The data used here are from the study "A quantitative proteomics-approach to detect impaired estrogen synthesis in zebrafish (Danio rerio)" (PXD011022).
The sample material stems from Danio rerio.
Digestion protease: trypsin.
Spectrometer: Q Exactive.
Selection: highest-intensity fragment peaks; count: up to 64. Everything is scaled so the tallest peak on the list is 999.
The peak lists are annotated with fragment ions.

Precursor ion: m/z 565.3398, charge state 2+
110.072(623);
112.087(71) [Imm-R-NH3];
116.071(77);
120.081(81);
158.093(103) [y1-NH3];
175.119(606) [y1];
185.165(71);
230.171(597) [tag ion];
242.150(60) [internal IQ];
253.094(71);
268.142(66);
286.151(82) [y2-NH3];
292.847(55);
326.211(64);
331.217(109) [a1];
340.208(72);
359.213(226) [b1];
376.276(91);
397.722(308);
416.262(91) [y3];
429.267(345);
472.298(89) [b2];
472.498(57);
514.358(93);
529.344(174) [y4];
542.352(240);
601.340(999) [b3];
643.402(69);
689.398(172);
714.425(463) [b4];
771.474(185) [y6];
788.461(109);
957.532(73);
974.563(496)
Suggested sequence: [TMT6plex]-ELEIIQR (very likely)
Formula: C47[13C]4H89N12[15N]O15; Intensity explained: 54%; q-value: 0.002; Measured neutral mass: 1128.665 Da